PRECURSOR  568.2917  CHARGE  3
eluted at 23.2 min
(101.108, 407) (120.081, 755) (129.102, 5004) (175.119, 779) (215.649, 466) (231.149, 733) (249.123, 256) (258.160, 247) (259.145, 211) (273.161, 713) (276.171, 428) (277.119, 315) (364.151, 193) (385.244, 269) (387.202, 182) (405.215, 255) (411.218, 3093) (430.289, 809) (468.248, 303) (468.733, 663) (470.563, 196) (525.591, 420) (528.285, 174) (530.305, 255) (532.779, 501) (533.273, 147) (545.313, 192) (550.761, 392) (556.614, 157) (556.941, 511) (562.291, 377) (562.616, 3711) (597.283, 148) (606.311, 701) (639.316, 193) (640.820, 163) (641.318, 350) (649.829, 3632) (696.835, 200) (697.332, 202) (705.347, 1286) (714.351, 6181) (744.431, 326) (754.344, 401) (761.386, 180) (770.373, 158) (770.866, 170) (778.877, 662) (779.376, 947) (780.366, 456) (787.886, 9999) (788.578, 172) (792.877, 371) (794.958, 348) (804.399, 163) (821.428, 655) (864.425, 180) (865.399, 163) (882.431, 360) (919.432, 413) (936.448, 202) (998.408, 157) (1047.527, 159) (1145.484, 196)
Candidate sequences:
- KFESFKDFEDRVR (0.99)
Mods: none | Calculated monoisotopic mass: 1701.8475 Da | Mass error: +3.4 ppm | Intensity explained: 78% | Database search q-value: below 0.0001 | Protein match: Conserved hypothetical archaeal protein (MMP0091, Q6M127) | Taxon: Methanococcus maripaludis | Measured neutral mass: 1701.853 Da | Stretches of unproven order: F8-E9, R11-V12
Peaks accounted for:
* 101.108 = a1
* 120.081 = imm F
* 175.119 = y1
* 215.649 = y3++
* 249.123 = int(FE-CO)
* 258.160 = b2-H2O
* 259.145 = b2-NH3
* 273.161 = y4++
* 276.171 = b2
* 277.119 = int(FE)
* 364.151 = int(FES)
* 387.202 = b3-H2O
* 405.215 = b3
* 411.218 = y6++
* 430.289 = y3
* 468.733 = y7++
* 525.591 = y12+++
* 528.285 = y4-NH3
* 532.779 = y8++
* 545.313 = y4
* 562.291 = precursor-H2O+++
* 562.616 = precursor-NH3+++
* 606.311 = y9++
* 639.316 = b5
* 640.820 = y10-H2O++
* 641.318 = y10-NH3++
* 649.829 = y10++
* 705.347 = y11-H2O++
* 714.351 = y11++
* 778.877 = y12-H2O++
* 779.376 = y12-NH3++
* 787.886 = y12++
* 804.399 = y6-NH3
* 821.428 = y6
* 864.425 = b7-H2O
* 865.399 = b7-NH3
* 882.431 = b7
* 919.432 = y7-NH3
* 936.448 = y7
* 1047.527 = y8-NH3

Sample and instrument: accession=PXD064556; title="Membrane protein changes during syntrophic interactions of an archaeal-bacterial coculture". The study covers Nitratidesulfovibrio vulgaris str. Hildenborough and Methanococcus maripaludis S2. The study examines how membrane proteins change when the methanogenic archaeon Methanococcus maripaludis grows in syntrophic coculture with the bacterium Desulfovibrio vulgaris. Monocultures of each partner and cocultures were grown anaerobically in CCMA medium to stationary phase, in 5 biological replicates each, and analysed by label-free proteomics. Proteolysis was carried out with trypsin. Acquired on Orbitrap Exploris 480 with HCD.